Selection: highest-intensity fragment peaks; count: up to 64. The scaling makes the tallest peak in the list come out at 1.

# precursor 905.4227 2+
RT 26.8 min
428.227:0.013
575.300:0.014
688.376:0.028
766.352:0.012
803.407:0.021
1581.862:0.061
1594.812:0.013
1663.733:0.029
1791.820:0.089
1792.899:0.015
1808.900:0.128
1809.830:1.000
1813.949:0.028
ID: KDDEENYLDLFSH[Carbamidomethyl]K 35%; or something unlisted 65%
Neutral mass: 1808.831 Da
Assignments:
  428.227 y3
  575.300 y4
  688.376 y5
  803.407 y6
  1663.733 b13
  1809.830 precursor

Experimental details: Taxon: Mus musculus. Recorded for this sample: material: bone marrow myeloma cells; treatment: immunoprecipitation with anti-YBX1 antibody; extract: YBX1 immunoprecipitate, in-gel trypsin digest. The protein sample was treated with trypsin for digestion. Tandem mass spectra were obtained on Q Exactive HF by means of CID fragmentation.